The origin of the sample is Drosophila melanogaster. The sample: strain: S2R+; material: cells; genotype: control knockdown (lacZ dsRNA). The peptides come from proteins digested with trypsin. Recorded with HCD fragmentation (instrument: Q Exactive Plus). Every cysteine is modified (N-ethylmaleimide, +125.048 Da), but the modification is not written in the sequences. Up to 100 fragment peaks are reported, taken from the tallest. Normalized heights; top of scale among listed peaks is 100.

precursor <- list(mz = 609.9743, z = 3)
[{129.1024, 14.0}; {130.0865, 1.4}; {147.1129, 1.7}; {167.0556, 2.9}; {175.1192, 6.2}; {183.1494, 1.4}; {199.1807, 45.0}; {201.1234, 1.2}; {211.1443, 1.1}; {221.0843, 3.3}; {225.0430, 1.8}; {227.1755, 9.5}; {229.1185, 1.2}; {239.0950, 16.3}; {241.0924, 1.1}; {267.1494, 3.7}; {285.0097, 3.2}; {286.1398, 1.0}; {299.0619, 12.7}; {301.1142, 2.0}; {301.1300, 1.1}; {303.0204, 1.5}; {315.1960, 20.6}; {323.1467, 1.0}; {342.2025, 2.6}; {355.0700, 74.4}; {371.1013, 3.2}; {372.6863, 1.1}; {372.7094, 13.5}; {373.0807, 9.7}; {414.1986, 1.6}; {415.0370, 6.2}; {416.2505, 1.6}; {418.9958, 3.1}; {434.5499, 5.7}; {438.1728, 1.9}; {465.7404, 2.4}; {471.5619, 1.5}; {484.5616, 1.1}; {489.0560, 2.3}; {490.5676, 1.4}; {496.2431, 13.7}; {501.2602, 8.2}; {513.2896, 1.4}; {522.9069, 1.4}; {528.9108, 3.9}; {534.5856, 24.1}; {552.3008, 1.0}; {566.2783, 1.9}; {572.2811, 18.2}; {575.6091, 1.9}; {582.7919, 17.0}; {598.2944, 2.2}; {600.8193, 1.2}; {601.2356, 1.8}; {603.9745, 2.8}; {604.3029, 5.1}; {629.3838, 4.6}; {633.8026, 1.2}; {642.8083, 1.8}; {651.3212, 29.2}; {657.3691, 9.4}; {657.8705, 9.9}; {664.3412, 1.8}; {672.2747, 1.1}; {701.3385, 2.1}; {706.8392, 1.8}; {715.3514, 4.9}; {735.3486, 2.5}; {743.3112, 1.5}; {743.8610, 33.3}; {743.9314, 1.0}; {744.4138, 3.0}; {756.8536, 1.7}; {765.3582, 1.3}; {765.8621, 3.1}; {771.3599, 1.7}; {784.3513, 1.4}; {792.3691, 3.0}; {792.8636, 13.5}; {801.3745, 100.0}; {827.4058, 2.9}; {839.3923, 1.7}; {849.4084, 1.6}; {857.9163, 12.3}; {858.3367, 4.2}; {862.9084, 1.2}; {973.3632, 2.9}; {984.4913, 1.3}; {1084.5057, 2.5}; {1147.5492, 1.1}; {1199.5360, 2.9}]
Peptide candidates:
1. LIDGQHYAADDVAQRR - very strong, 99%
Mods: none | Mass error: -0.7 ppm | Intensity explained: 64% | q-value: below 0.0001 | Protein's organism: Drosophila melanogaster | Measured neutral mass: 1826.901 Da
What each peak is:
y1+	175.1192
a2+	199.1807
ID-CO internal	201.1234
b2+	227.1755
ID internal	229.1185
IDG internal	286.1398
DGQ internal	301.1142
HY internal	301.1300
y5++	315.1960
GQH internal	323.1467
b3+	342.2025
y6++	372.7094
IDGQ internal	414.1986
DGQH internal	438.1728
y8++	465.7404
y13+++	496.2431
y9++	501.2602
y4-NH3+	513.2896
y14+++	534.5856
y15+++	572.2811
y10++	582.7919
precursor-H2O+++	603.9745
precursor-NH3+++	604.3029
y5+	629.3838
y11-NH3++	642.8083
y11++	651.3212
b6+	664.3412
y12-NH3++	706.8392
y12++	715.3514
y13-NH3++	735.3486
y13++	743.8610
y6+	744.4138
y14-H2O++	792.3691
y14-NH3++	792.8636
y14++	801.3745
b7+	827.4058
y15-NH3++	849.4084
y15++	857.9163
y9-NH3+	984.4913
b10+	1084.5057
y10-NH3+	1147.5492
b11+	1199.5360